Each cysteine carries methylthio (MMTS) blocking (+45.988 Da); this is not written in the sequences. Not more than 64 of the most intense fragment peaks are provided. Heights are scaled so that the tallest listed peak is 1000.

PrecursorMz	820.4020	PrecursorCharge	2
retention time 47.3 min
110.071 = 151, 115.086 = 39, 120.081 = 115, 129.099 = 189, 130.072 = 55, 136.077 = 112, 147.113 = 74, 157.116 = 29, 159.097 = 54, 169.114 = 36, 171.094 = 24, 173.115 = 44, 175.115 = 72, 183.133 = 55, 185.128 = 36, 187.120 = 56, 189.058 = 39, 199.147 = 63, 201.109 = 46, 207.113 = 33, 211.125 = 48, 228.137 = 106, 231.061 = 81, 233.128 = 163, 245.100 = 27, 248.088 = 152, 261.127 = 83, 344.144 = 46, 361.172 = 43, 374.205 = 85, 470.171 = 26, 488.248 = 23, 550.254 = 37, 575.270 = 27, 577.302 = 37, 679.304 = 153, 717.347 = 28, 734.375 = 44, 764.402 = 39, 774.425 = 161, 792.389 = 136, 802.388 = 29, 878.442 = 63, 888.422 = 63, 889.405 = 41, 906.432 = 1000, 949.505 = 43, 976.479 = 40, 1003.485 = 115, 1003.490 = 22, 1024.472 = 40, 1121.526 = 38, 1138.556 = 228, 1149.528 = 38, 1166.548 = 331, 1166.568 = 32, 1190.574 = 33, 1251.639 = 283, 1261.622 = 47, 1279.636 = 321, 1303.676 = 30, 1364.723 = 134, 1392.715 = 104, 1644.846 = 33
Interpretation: TRYEEINPYLLND
Probability correct: 0.99
Modified residues: none
Formula: C73H110N18O25
Monoisotopic mass: 1638.7890 Da
Error: +0.3 ppm
Backbone bonds with an ion: 7 of 12
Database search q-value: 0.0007
Identified fragments: 136.077 (immonium Y) | 228.137 (internal IN) | 231.061 (y2-NH3) | 248.088 (y2) | 344.144 (y3-NH3) | 361.172 (y3) | 374.205 (internal PYL) | 488.248 (internal INPY) | 575.270 (b9-NH3²⁺) | 679.304 (b5) | 717.347 (y6-NH3) | 734.375 (y6) | 792.389 (b6) | 878.442 (a7) | 888.422 (b7-H2O) | 889.405 (b7-NH3) | 906.432 (b7) | 1003.485 (b8) | 1138.556 (a9) | 1149.528 (b9-NH3) | 1166.548 (b9) | 1251.639 (a10) | 1261.622 (b10-H2O) | 1279.636 (b10) | 1364.723 (a11) | 1392.715 (b11)

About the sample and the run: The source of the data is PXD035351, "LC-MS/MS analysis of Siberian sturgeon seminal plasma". The sample derives from Acipenser baerii. Seminal plasma by double centrifugation, 3 kDa concentration; TCEP reduction, MMTS alkylation, trypsin digestion, HLB desalting; Evosep One with C18 column, Orbitrap Exploris 480 DDA HCD, four MS1 ranges (350-600, 600-800, 800-1400, 350-1400 m/z). Experimental condition: material: seminal plasma; treatment: LH-RH injection. Digested with trypsin. Spectrometer: Orbitrap Exploris 480.